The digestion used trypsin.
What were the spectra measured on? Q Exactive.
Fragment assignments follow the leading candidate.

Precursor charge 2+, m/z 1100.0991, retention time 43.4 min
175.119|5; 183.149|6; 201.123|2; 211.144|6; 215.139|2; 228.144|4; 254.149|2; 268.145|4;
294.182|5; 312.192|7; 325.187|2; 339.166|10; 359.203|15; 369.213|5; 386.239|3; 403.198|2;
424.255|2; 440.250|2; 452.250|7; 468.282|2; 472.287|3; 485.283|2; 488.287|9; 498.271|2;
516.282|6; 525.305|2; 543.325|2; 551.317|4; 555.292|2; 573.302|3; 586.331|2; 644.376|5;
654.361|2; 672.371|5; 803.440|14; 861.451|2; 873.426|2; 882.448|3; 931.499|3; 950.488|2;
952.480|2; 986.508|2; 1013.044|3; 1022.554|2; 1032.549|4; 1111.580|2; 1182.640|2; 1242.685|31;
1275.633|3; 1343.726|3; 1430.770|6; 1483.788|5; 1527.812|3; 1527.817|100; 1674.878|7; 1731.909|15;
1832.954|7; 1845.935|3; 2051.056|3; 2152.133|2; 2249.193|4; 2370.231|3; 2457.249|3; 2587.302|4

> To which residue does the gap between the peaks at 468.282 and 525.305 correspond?
The difference is 57.023, which corresponds to glycine (G), residue mass 57.021.

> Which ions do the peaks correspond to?
mz,ion
175.119,y1
359.203,y3
472.287,y4
543.325,y5
803.440,y7
931.499,y8
1032.549,y9
1242.685,y11
1343.726,y12
1430.770,y13
1527.817,y14
1674.878,y15
1731.909,y16
1832.954,y17
254.149,b3
468.282,b5
525.305,b6
672.371,b7
1013.044,y19-H2O²⁺
654.361,b7-H2O
644.376,a7
183.149,int PL-CO
211.144,int PL
215.139,int LT
294.182,int PLT-H2O
312.192,int PLT
369.213,int PLTG
403.198,int TGFP
440.250,int PLTQ
516.282,int PLTGF

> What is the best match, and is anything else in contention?
GVPLTGFPSTPLTQPYAIPSR 0.99

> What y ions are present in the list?
y1, y3, y4, y5, y7, y8, y9, y11, y12, y13, y14, y15, y16 and y17.

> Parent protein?
Uncharacterized protein (LOC112273254, A0A2K1IVG6, Physcomitrium patens), residues 1065 to 1085; the same sequence is also encoded elsewhere (other genes: 1).

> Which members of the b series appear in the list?
b3, b5, b6 and b7.

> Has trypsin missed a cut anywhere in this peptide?
No.